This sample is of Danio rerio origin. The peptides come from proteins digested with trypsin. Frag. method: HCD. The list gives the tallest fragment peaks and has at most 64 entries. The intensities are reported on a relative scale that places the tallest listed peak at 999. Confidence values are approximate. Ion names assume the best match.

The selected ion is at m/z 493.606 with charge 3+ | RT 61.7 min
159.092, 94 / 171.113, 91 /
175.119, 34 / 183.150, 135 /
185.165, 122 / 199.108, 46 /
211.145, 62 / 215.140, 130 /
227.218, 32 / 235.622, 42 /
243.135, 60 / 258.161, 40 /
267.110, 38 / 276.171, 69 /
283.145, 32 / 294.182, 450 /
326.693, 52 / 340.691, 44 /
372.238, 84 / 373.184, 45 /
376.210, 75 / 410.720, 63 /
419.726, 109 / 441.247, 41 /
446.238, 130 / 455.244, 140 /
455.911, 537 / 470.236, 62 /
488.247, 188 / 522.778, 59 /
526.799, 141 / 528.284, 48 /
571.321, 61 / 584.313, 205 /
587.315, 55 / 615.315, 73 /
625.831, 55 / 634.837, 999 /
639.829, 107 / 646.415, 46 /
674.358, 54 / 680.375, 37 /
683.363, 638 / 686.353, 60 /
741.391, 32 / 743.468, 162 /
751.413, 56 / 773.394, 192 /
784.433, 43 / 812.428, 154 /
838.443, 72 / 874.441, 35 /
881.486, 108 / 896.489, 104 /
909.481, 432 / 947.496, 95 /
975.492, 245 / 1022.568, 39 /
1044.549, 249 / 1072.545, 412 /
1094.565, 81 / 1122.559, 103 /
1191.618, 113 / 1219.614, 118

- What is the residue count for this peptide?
  13 amino acid residues.

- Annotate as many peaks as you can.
  294.182 (y2 +FK); 528.284 (y4 +AY); 615.315 (y5 +S); 686.353 (y6 +A); 896.489 (y8 +PL); 526.799 (y9(2+) +R); 584.313 (y10(2+) +D); 634.837 (y11(2+) +T); 683.363 (y12(2+) +P); 455.911 (y12(3+)); 211.145 (b2 +LP); 680.375 (b6); 340.691 (b6(2+)); 1022.568 (b10); 276.171 (y2-H2O); 625.831 (y11-H2O(2+)); 674.358 (y12-H2O(2+)); 183.150 (a2); 373.184 (internal TDR); 470.236 (internal PTDR)

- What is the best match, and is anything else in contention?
  LPTDRPLASAYFK
ID confidence: 0.99
Not ruled out: n/a